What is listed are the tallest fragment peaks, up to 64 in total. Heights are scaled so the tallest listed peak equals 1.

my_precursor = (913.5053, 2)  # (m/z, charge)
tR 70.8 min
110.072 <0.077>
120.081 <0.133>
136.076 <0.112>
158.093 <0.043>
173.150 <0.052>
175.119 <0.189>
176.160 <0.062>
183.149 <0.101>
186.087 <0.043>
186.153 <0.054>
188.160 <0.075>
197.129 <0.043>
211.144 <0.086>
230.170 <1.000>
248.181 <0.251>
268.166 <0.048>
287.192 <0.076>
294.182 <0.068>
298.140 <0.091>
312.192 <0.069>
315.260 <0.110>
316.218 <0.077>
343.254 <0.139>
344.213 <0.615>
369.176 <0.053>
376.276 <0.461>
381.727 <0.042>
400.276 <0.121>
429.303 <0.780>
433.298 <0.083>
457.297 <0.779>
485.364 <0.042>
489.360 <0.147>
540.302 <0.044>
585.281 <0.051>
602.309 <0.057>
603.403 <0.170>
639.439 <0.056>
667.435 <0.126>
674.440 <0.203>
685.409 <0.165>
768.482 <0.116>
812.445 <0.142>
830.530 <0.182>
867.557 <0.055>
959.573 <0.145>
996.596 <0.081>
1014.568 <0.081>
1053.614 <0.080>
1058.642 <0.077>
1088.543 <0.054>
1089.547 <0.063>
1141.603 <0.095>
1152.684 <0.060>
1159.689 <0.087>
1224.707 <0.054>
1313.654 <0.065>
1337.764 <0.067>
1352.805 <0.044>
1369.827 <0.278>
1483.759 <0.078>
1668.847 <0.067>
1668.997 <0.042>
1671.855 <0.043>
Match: (tmt)-LGIGDVTEPLPVAC(cam)R
How sure: confident
Calculated mass: 1824.9971 Da; Precursor error: -0.6 ppm; Intensity explained: 27%; Bond coverage: 7 of 14; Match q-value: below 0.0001; Organism: Synechococcus elongatus; Measured neutral mass: 1824.996 Da; Stretches of unproven order: G4-D5, V6-E8, P9-L10, P11-C14
Ions assigned:
110.072 <0.077> [unknown]
120.081 <0.133> [unknown]
136.076 <0.112> [unknown]
158.093 <0.043> [y1-NH3]
173.150 <0.052> [unknown]
175.119 <0.189> [y1]
176.160 <0.062> [unknown]
183.149 <0.101> [unknown]
186.087 <0.043> [unknown]
186.153 <0.054> [unknown]
188.160 <0.075> [unknown]
197.129 <0.043> [unknown]
211.144 <0.086> [unknown]
230.170 <1.000> [whole tag]
248.181 <0.251> [unknown]
268.166 <0.048> [unknown]
287.192 <0.076> [unknown]
294.182 <0.068> [unknown]
298.140 <0.091> [unknown]
312.192 <0.069> [unknown]
315.260 <0.110> [a1]
316.218 <0.077> [unknown]
343.254 <0.139> [b1]
344.213 <0.615> [unknown]
369.176 <0.053> [unknown]
376.276 <0.461> [unknown]
381.727 <0.042> [unknown]
400.276 <0.121> [b2]
429.303 <0.780> [unknown]
433.298 <0.083> [unknown]
457.297 <0.779> [unknown]
485.364 <0.042> [a3]
489.360 <0.147> [unknown]
540.302 <0.044> [unknown]
585.281 <0.051> [y5-NH3]
602.309 <0.057> [y5]
603.403 <0.170> [unknown]
639.439 <0.056> [unknown]
667.435 <0.126> [unknown]
674.440 <0.203> [unknown]
685.409 <0.165> [b5]
768.482 <0.116> [unknown]
812.445 <0.142> [y7]
830.530 <0.182> [unknown]
867.557 <0.055> [unknown]
959.573 <0.145> [unknown]
996.596 <0.081> [unknown]
1014.568 <0.081> [b8]
1053.614 <0.080> [unknown]
1058.642 <0.077> [unknown]
1088.543 <0.054> [unknown]
1089.547 <0.063> [unknown]
1141.603 <0.095> [y10]
1152.684 <0.060> [unknown]
1159.689 <0.087> [unknown]
1224.707 <0.054> [b10]
1313.654 <0.065> [y12]
1337.764 <0.067> [unknown]
1352.805 <0.044> [unknown]
1369.827 <0.278> [unknown]
1483.759 <0.078> [y14]
1668.847 <0.067> [unknown]
1668.997 <0.042> [unknown]
1671.855 <0.043> [unknown]
Probable co-eluting peptide: (tmt)-GGIPLTVEGVANIK(tmt), charge 2, m/z 913.56; its peaks: b2 344.213, y1 376.276, b3 457.297, y2 489.360, y3 603.403, b5 667.435, y4 674.440, b6 768.482, y6 830.530, b7 867.557, y7 959.573, b8 996.596, b9 1053.614, y8 1058.642, b10 1152.684, y9 1159.689, b12 1337.764, y11 1369.827

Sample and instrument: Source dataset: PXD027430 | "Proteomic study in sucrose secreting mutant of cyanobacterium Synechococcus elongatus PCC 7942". The sample material stems from Synechococcus elongatus PCC 7942 = FACHB-805. Proteomic analysis of a Synechococcus elongatus PCC 7942 strain engineered for inducible sucrose secretion, to see how sucrose export changes the proteome. Samples were TMT-labelled and pooled, so the single run holds several conditions mixed together. Conditions of this sample: strain: PCC 7942. Proteins were cut into peptides with trypsin. For these measurements the instrument was Q Exactive HF.